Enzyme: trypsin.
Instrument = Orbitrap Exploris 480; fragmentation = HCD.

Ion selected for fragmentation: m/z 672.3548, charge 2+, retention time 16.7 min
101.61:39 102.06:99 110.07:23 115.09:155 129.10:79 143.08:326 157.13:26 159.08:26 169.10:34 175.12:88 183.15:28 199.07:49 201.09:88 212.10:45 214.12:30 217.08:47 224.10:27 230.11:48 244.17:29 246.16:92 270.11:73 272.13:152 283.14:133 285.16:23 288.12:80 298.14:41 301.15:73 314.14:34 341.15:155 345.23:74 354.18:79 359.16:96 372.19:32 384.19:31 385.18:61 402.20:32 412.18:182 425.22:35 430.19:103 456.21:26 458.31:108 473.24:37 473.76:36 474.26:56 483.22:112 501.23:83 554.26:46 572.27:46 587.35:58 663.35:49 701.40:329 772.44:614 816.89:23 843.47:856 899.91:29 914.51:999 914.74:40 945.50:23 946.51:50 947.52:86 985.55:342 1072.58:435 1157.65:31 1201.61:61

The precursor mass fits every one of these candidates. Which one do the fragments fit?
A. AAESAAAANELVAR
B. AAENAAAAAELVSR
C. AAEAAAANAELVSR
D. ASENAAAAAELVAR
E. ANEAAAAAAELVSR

A

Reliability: near certain
Peak assignments:
immonium E	102.06
a2	115.09
b2	143.08
int SA	159.08
y1	175.12
int ES-H2O	199.07
int AE	201.09
int SAA-H2O	212.10
int AAA	214.12
int ES	217.08
int SAA	230.11
y2	246.16
int AES-H2O	270.11
b3	272.13
int AAAA	285.16
int AES	288.12
int SAAA	301.15
b4-H2O	341.15
y3	345.23
b4	359.16
a5	402.20
b5-H2O	412.18
b5	430.19
y4	458.31
b6-H2O	483.22
b6	501.23
b7-H2O	554.26
b7	572.27
y5	587.35
precursor-H2O^2	663.35
y6	701.40
y7	772.44
y8	843.47
y9	914.51
y10	985.55
y11	1072.58
y12	1201.61